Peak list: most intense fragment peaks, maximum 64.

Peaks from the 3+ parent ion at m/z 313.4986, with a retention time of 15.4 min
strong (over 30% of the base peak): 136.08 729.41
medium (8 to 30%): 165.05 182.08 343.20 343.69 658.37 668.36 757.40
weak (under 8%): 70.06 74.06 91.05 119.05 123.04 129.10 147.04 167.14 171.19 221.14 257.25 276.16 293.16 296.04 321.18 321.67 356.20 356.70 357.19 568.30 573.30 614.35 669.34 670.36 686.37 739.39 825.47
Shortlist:
1. RAGRSGTAY, probability 0.99
Mods: none | Elemental formula: C38H63N15O13 | Mass error: +1.1 ppm | Bonds covered: 4 of 8 | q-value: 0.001 | From protein: ATP-dependent RNA helicase DDX54 (DDX54, Q8TDD1) | Taxon: Homo sapiens
Explained peaks:
74.06  Imm-T
136.08  Imm-Y
182.08  y1
221.14  b4++
293.16  b6++
343.69  b7++
568.30  b6-NH3
658.37  a7
668.36  b7-H2O
669.34  b7-NH3
686.37  b7
729.41  a8
739.39  b8-H2O
757.40  b8

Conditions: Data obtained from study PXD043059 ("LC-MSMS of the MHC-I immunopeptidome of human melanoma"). Derived from Homo sapiens. Recorded for this sample: extract: MHC class I immunoprecipitated peptides. Measurement was carried out with no protease digestion. Acquisition instrument: orbitrap.